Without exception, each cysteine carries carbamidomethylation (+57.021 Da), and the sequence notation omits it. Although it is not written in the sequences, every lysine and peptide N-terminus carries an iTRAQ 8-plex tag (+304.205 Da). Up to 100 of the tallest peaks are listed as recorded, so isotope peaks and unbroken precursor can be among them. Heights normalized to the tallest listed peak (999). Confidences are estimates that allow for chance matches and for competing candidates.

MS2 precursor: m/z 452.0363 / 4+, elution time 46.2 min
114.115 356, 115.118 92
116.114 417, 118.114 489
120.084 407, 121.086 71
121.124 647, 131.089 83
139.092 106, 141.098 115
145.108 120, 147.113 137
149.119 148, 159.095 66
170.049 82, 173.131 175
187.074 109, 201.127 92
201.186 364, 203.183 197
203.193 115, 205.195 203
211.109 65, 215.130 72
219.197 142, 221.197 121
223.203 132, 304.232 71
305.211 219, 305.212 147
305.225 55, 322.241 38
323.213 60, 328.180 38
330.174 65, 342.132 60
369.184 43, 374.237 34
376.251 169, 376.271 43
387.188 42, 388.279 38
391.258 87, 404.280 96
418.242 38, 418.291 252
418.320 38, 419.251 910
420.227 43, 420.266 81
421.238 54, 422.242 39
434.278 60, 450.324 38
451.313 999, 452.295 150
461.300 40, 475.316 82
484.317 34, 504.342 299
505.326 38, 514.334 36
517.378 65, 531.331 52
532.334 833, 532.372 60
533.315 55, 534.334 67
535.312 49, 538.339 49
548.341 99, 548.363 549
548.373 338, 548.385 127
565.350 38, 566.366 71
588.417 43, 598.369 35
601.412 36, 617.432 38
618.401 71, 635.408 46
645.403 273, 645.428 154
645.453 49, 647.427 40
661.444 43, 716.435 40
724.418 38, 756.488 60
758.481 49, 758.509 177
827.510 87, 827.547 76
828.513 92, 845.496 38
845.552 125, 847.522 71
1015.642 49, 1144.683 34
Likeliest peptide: NILLSIGELPK (prob. 0.99)
Formula: C69[13C]14H145N19[15N]2O22; Monoisotopic mass: 1804.1283 Da; Precursor error: -6.8 ppm; Backbone bonds with an ion: 9 of 10; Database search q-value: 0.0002; Taxon: Felis catus
Peak assignments: 548.373 y2, 661.444 y3, 847.522 y5, 419.251 b1, 532.334 b2, 645.428 b3, 758.509 b4, 845.552 b5, 1015.642 b7, 1144.683 b8, 514.334 b2-18, 828.513 b5-17, 391.258 a1, 504.342 a2, 617.432 a3, 387.188 int(SIGE), 305.212 tag ion, 114.115 tag reporter, 115.118 tag reporter, 116.114 tag reporter, 118.114 tag reporter

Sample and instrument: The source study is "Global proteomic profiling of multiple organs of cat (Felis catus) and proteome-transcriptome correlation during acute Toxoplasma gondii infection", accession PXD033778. The analysed material came from Felis catus. Recorded for this sample: time: 7 days post-infection. The peptides result from digestion with trypsin. Run on TripleTOF 5600.